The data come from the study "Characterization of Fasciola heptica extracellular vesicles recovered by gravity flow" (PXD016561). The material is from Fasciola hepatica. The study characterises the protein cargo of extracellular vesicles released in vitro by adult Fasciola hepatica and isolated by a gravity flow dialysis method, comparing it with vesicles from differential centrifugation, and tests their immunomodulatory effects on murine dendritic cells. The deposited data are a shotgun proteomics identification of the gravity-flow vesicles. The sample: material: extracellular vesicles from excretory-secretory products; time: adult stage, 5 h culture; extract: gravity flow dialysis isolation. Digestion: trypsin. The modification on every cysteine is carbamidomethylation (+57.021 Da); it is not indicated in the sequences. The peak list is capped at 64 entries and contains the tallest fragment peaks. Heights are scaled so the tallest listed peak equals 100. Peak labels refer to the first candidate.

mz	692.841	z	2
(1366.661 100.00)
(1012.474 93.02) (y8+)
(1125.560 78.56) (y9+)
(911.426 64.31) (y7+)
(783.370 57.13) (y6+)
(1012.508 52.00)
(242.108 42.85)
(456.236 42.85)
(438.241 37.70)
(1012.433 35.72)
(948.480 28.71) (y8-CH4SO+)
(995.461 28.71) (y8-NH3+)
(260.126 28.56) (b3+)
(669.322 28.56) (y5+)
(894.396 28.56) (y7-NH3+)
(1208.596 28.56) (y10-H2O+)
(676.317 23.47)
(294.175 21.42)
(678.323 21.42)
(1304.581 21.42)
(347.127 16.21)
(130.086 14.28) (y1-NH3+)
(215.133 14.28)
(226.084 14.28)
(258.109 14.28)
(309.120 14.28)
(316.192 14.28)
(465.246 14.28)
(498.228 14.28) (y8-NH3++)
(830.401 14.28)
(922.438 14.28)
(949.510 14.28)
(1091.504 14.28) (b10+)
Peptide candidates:
#1 TGTLTQNEM(+15.99)VFK (confidence 99%)
Modified residues: oxidation on M9; Calculated mass: 1383.6704 Da; Share of listed intensity explained: 48%; Cleavages seen: 6 of 11; Order not shown by the fragments: T1-T3, E8-V10, F11-K12